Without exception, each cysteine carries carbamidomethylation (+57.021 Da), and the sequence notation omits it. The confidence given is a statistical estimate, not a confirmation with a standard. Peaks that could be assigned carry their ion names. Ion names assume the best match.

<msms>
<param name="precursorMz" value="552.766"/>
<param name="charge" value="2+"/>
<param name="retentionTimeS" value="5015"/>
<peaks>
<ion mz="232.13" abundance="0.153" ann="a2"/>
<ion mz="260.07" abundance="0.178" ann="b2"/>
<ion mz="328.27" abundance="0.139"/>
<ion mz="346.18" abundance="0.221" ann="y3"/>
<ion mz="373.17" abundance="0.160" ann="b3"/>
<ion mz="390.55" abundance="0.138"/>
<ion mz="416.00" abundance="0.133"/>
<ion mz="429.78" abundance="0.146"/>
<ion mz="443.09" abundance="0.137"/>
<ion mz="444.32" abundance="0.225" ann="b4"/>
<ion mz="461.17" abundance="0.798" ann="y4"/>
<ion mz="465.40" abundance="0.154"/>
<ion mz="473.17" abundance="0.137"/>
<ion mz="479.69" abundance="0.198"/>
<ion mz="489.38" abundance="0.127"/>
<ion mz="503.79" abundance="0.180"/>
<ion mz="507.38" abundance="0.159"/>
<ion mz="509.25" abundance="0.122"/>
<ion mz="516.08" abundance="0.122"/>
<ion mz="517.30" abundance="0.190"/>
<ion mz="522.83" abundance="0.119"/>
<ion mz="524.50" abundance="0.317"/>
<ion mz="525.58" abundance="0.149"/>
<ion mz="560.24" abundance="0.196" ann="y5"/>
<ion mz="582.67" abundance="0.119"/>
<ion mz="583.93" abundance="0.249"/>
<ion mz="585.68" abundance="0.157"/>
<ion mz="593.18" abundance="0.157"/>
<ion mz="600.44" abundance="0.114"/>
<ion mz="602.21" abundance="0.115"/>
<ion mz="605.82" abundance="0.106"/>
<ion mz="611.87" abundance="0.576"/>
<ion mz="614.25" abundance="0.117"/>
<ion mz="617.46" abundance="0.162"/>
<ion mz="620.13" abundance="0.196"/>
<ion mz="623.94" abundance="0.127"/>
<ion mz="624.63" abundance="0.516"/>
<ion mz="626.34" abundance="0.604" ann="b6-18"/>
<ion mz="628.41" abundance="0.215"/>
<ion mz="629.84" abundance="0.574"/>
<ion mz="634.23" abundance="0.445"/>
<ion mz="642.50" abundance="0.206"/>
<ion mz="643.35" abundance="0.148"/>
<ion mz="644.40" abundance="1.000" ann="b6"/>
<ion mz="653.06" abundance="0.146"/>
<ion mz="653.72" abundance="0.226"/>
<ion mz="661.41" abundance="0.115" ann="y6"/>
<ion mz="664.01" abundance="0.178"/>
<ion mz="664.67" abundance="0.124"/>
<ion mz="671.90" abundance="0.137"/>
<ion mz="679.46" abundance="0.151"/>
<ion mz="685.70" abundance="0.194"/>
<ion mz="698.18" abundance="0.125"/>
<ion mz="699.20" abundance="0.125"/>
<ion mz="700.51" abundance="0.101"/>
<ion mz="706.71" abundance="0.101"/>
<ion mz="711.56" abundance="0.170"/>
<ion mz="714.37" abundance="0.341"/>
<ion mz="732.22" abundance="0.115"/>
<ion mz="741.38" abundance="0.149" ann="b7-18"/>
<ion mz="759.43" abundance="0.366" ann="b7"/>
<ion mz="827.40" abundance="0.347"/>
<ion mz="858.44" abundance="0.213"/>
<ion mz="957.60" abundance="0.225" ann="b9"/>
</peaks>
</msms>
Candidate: CVLATVDPTE (0.99)
Modifications: only the fixed ones
Calculated monoisotopic mass: 1103.5169 Da
Intensity explained: 31%
Bond coverage: 7 of 9
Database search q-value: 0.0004
Species: Schizosaccharomyces pombe
Measured neutral mass: 1103.517 Da
Order taken from the database: C1-V2, P8-T9

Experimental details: Derived from Schizosaccharomyces pombe OY26. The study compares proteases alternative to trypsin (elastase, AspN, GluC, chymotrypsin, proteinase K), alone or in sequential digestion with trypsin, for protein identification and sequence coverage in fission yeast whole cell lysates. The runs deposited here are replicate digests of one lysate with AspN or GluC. Digestion: Glu-C. The spectra come from LTQ Orbitrap Elite, and fragmentation was by CID. Expect fragment mass errors of up to 0.5 m/z.